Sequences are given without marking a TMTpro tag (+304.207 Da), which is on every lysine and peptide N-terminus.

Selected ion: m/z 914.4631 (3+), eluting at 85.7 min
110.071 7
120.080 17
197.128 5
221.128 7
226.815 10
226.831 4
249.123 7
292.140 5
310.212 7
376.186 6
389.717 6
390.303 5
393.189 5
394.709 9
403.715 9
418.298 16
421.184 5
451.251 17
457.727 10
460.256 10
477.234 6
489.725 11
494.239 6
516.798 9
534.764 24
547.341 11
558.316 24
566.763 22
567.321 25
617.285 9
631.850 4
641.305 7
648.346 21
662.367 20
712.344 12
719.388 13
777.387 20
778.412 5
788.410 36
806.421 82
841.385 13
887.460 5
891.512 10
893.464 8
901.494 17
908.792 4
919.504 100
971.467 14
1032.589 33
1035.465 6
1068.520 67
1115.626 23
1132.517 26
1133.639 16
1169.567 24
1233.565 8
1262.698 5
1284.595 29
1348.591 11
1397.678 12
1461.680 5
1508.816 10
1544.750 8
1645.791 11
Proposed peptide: IEDGSLITFLDTPGHEAFTAM[Oxidation]R
Assignment confidence: moderate
Close rivals: LEDGSLITFLDTPGHEAFTAM[Oxidation]R [very weak]
Mass alone cannot separate the I and L versions.
Ions assigned for the first candidate: 110.071 = immonium H, 120.080 = immonium F, 221.128 = internal TF-CO, 249.123 = internal TF, 292.140 = internal PGH, 376.186 = internal FLD, 390.303 = a1, 393.189 = y3, 418.298 = b1, 421.184 = internal PGHE, 457.727 = y8-CH4SO^2+, 477.234 = internal TFLD, 489.725 = y8^2+, 494.239 = y4, 534.764 = y10-CH4SO^2+, 547.341 = b2, 566.763 = y10^2+, 617.285 = y11^2+, 641.305 = y5, 648.346 = y6-CH4SO, 662.367 = b3, 712.344 = y6, 719.388 = b4, 777.387 = y7-CH4SO, 788.410 = b5-H2O, 806.421 = b5, 841.385 = y7, 891.512 = a6, 901.494 = b6-H2O, 908.792 = parent-NH3^3+, 919.504 = b6, 971.467 = y9-CH4SO, 1032.589 = b7, 1035.465 = y9, 1068.520 = y10-CH4SO, 1115.626 = b8-H2O, 1132.517 = y10, 1133.639 = b8, 1169.567 = y11-CH4SO, 1233.565 = y11, 1262.698 = b9-H2O, 1284.595 = y12-CH4SO, 1348.591 = y12, 1397.678 = y13-CH4SO, 1461.680 = y13, 1508.816 = b11, 1544.750 = y14-CH4SO, 1645.791 = y15-CH4SO

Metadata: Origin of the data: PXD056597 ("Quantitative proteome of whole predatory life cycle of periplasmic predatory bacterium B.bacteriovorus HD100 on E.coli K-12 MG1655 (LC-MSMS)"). The specimen is from Bdellovibrio bacteriovorus HD100. Recorded for this sample: strain: HD100 and K-12 MG1655; material: cell pellet; genotype: wild type; medium: Ca/HEPES buffer. Protease for the digest: trypsin. MS instrument: Orbitrap Fusion Lumos.